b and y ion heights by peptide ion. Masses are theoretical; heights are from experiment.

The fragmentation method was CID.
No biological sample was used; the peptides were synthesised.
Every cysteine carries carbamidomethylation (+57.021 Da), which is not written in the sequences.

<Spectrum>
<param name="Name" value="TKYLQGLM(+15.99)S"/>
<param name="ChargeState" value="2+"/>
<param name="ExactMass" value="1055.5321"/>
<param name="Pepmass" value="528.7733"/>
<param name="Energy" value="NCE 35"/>
<moz>230.150 253.085 366.169 393.213 402.734 423.191 476.252 478.250 506.297 551.249 634.356 664.333 691.377 804.461 827.397 951.497 955.492</moz>
<ab>25.0 54.8 3.7 4.6 1.9 56.0 69.8 3.4 45.1 40.1 79.2 6.5 3.6 100.0 72.3 1.8 0.5</ab>
<assignment>"b2" "y2" "y3" "b3" "b7^2" "y4" "b8^2" "y8^2" "b4" "y5" "b5" "y6" "b6" "b7" "y7" "b8" "y8"</assignment>
</Spectrum>

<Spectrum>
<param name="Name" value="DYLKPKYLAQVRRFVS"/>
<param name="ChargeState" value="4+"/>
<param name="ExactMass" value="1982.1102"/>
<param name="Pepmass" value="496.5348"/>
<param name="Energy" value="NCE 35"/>
<moz>205.118 222.134 249.146 255.157 279.098 321.523 341.195 352.187 359.217 364.874 373.216 382.232 392.182 407.561 413.572 446.262 454.747 456.270 481.780 488.621 508.288 511.289 520.277 531.319 538.322 544.651 546.808 593.674 610.837 617.329 619.854 623.368 626.696 664.389 683.901 732.428 738.422 745.424 763.457 796.475 816.473 890.007 891.516 908.488 962.553 1238.700</moz>
<ab>0.3 0.1 6.2 0.1 16.9 0.2 0.3 0.3 0.6 0.9 0.9 0.9 3.4 1.3 32.2 8.3 5.4 2.3 46.2 34.0 0.3 0.5 1.2 61.2 39.5 1.6 0.3 1.5 0.6 1.5 26.5 17.6 9.7 0.2 2.1 100.0 0.1 7.8 0.1 0.6 0.1 0.1 0.2 0.1 0.1 0.1</ab>
<assignment>"y2" "y5^3" "b6^3" "y6^3" "b2" "y8^3" "b8^3" "y3" "y9^3" "b9^3" "b6^2" "y6^2" "b3" "b10^3" "y10^3" "y7^2" "b7^2" "y11^3" "y8^2" "y12^3" "y4" "b8^2" "b4" "y13^3" "y9^2" "b13^3" "b9^2" "b14^3" "b10^2" "b5" "y10^2" "y15^3" "b15^3" "y5" "y11^2" "y12^2" "b12^2" "b6" "y6" "y13^2" "b13^2" "b14^2" "y7" "b7" "y8" "y10"</assignment>
</Spectrum>

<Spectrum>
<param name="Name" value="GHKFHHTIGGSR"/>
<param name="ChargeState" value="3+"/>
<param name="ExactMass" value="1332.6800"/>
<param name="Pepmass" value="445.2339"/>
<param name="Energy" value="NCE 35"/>
<moz>160.090 175.119 195.088 235.629 245.143 262.151 295.666 304.159 319.172 323.183 364.196 372.688 376.194 423.212 432.725 470.251 479.754 489.278 506.260 508.265 536.775 570.307 580.291 590.326 607.310 727.385 744.369 864.443 1011.512</moz>
<ab>0.3 2.0 82.4 1.0 0.9 0.4 3.6 4.9 6.4 11.7 73.4 71.3 50.4 77.9 14.0 21.1 21.4 73.4 61.7 7.5 0.9 100.0 7.2 68.1 24.8 11.1 6.7 0.7 0.4</ab>
<assignment>"y3^2" "y1" "b2" "b4^2" "y5^2" "y2" "y6^2" "b5^2" "y3" "b3" "y7^2" "b6^2" "y4" "b7^2" "y8^2" "b4" "b8^2" "y5" "y9^2" "b9^2" "b10^2" "y10^2" "b11^2" "y6" "b5" "y7" "b6" "y8" "y9"</assignment>
</Spectrum>

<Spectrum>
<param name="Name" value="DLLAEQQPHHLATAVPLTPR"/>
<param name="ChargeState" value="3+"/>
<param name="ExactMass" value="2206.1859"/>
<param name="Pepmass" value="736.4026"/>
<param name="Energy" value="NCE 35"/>
<moz>229.118 272.172 292.182 341.716 342.202 373.219 377.235 413.239 463.277 486.303 542.282 583.356 585.289 588.348 641.831 656.878 670.341 677.349 682.425 705.404 727.873 753.462 763.392 769.434 798.399 812.926 833.463 854.509 861.452 895.452 897.984 917.994 925.547 933.503 968.518 990.045 1032.511 1038.631 1046.587 1169.570 1175.690 1282.654 1312.748 1353.691 1409.801 1454.739 1525.776 1624.844</moz>
<ab>5.7 1.2 2.5 0.9 9.4 1.7 0.8 5.4 0.3 1.6 5.4 81.2 7.6 3.8 9.7 7.2 5.2 15.3 12.8 23.8 3.9 9.5 20.1 4.9 15.4 70.4 19.7 21.4 2.3 1.1 51.4 1.3 18.7 100.0 1.3 33.3 2.0 3.9 0.7 1.1 2.5 0.3 0.2 0.4 0.8 0.1 0.1 0.8</ab>
<assignment>"b2" "y2" "y5^2" "y6^2" "b3" "y3" "y7^2" "b4" "y9^2" "y4" "b5" "y5" "b10^2" "y11^2" "b11^2" "y12^2" "b6" "b12^2" "y6" "y13^2" "b13^2" "y7" "b14^2" "y14^2" "b7" "b15^2" "y15^2" "y8" "b16^2" "b8" "y16^2" "b17^2" "y9" "y17^2" "b18^2" "y18^2" "b9" "y10" "y19^2" "b10" "y11" "b11" "y12" "b12" "y13" "b13" "b14" "b15"</assignment>
</Spectrum>

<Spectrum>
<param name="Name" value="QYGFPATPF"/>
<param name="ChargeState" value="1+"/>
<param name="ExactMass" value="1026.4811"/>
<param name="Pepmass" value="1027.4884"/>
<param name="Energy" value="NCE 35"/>
<moz>292.129 349.151 364.187 496.219 532.277 593.272 664.309 679.345 736.366 765.357 862.409 899.430</moz>
<ab>0.4 1.3 8.2 14.2 79.2 3.1 10.4 3.9 8.5 100.0 12.9 1.7</ab>
<assignment>"b2" "b3" "y3" "b4" "y5" "b5" "b6" "y6" "y7" "b7" "b8" "y8"</assignment>
</Spectrum>

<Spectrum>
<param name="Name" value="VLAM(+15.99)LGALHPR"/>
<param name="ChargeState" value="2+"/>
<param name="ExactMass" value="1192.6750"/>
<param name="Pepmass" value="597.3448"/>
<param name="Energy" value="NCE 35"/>
<moz>175.119 213.160 272.172 284.197 325.690 382.232 409.231 431.232 455.750 461.763 491.269 522.315 544.316 547.811 593.352 601.338 650.373 672.375 763.457 785.459 910.493 922.518 981.530 1019.571 1094.614</moz>
<ab>5.0 9.2 68.4 9.4 2.4 5.8 70.1 22.4 27.9 1.9 94.5 32.9 25.6 30.6 8.8 0.5 100.0 16.2 35.2 25.7 29.6 82.3 27.4 9.9 0.6</ab>
<assignment>"y1" "b2" "y2" "b3" "y6^2" "y7^2" "y3" "b4" "y8^2" "b9^2" "y9^2" "y4" "b5" "y10^2" "y5" "b6" "y6" "b7" "y7" "b8" "y8" "b9" "y9" "b10" "y10"</assignment>
</Spectrum>

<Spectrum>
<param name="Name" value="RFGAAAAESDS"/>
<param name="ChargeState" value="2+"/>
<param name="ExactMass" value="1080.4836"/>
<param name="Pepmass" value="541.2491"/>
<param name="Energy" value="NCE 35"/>
<moz>221.077 252.140 304.177 308.109 323.177 361.198 387.698 431.214 432.235 437.151 488.728 503.272 508.189 574.310 579.226 645.347 650.263 721.300 774.389 778.321 861.421 925.390 976.448</moz>
<ab>9.5 0.1 2.9 16.8 6.1 1.2 29.3 10.8 8.7 20.4 100.0 18.1 20.7 40.4 8.3 54.5 5.6 1.0 62.7 2.0 32.3 0.1 6.2</ab>
<assignment>"y2" "b5^2" "b2" "y3" "b7^2" "b3" "b8^2" "b9^2" "b4" "y4" "b10^2" "b5" "y5" "b6" "y6" "b7" "y7" "y8" "b8" "y9" "b9" "y10" "b10"</assignment>
</Spectrum>

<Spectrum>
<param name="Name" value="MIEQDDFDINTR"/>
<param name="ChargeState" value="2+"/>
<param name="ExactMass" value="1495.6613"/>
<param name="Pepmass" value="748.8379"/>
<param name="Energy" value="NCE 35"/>
<moz>245.132 276.167 374.174 383.198 390.210 498.225 502.233 503.294 562.254 617.260 618.321 626.776 683.318 732.287 765.389 879.355 880.416 994.382 995.443 1107.466 1123.501 1221.509 1252.544 1322.557 1365.628</moz>
<ab>10.7 17.8 17.7 0.2 65.9 1.8 18.0 52.7 6.2 45.0 100.0 57.7 25.0 66.4 51.5 20.0 51.8 30.7 95.0 39.7 68.1 11.6 79.5 5.0 2.5</ab>
<assignment>"b2" "y2" "b3" "y6^2" "y3" "y8^2" "b4" "y4" "y9^2" "b5" "y5" "y10^2" "y11^2" "b6" "y6" "b7" "y7" "b8" "y8" "b9" "y9" "b10" "y10" "b11" "y11"</assignment>
</Spectrum>

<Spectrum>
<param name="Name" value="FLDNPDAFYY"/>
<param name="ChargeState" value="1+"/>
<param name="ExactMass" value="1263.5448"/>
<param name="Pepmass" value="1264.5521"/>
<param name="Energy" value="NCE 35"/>
<moz>376.187 490.230 492.213 563.250 587.282 678.277 702.309 773.346 775.330 889.373 920.415 1004.400 1083.478 1117.484</moz>
<ab>0.9 2.8 0.6 1.2 1.2 0.3 10.9 22.4 35.8 7.4 84.9 1.4 100.0 0.7</ab>
<assignment>"b3" "b4" "y3" "y4" "b5" "y5" "b6" "b7" "y6" "y7" "b8" "y8" "b9" "y9"</assignment>
</Spectrum>

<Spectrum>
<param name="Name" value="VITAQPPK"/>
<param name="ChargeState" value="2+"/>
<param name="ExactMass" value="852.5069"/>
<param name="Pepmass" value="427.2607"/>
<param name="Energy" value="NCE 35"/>
<moz>147.113 213.160 235.142 244.166 270.661 314.207 321.184 341.218 377.727 385.245 469.277 513.303 540.314 610.356 641.362 707.409 754.446</moz>
<ab>0.2 30.8 0.1 0.3 0.4 4.0 1.6 12.2 1.4 1.4 2.5 7.8 5.7 0.4 100.0 0.5 1.2</ab>
<assignment>"y1" "b2" "y4^2" "y2" "y5^2" "b3" "y6^2" "y3" "y7^2" "b4" "y4" "b5" "y5" "b6" "y6" "b7" "y7"</assignment>
</Spectrum>

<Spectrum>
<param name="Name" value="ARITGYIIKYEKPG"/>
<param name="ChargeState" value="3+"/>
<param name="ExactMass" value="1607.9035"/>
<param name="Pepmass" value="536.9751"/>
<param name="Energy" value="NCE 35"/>
<moz>171.118 173.092 228.146 250.153 297.150 301.187 331.685 341.230 361.198 388.227 417.740 430.230 442.277 444.769 474.282 499.299 584.324 590.348 593.293 634.848 654.869 662.362 691.390 718.917 721.388 767.443 769.440 775.446 834.472 888.530 947.556 1016.625 1167.641 1179.688 1308.731</moz>
<ab>0.1 13.9 1.0 0.1 1.0 6.3 1.4 0.5 11.7 2.9 12.1 6.3 2.8 1.2 2.6 16.8 0.6 12.9 49.6 2.2 13.5 36.5 5.8 100.0 36.1 0.4 0.1 57.8 11.6 50.7 1.0 7.7 0.1 3.4 1.7</ab>
<assignment>"b3^2" "y2" "b2" "b5^2" "y5^2" "y3" "b6^2" "b3" "y6^2" "b7^2" "y7^2" "y4" "b4" "b8^2" "y8^2" "b5" "y10^2" "b10^2" "y5" "y11^2" "b11^2" "b6" "y12^2" "b12^2" "y6" "b13^2" "y13^2" "b7" "y7" "b8" "y8" "b9" "y10" "b10" "b11"</assignment>
</Spectrum>

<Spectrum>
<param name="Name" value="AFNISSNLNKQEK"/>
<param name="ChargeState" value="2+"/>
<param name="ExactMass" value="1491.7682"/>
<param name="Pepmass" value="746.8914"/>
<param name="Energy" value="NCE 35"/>
<moz>219.113 276.155 333.156 380.222 404.214 437.243 446.240 524.275 532.309 533.272 545.288 580.817 609.317 620.304 637.839 646.352 673.839 711.373 734.347 759.436 847.431 873.479 960.511 961.474 1047.543 1089.569 1160.627 1217.627 1274.670 1346.670 1421.738</moz>
<ab>2.4 2.8 20.8 0.1 5.9 0.5 6.9 10.1 8.2 6.1 0.6 13.3 1.3 4.2 51.4 16.3 2.7 12.7 1.5 9.3 7.0 15.9 36.8 18.9 100.0 3.1 13.1 7.8 6.0 11.9 0.1</ab>
<assignment>"b2" "y2" "b3" "y6^2" "y3" "y7^2" "b4" "y9^2" "y4" "b5" "b10^2" "y10^2" "b11^2" "b6" "y11^2" "y5" "b12^2" "y12^2" "b7" "y6" "b8" "y7" "y8" "b9" "y9" "b10" "y10" "b11" "y11" "b12" "y12"</assignment>
</Spectrum>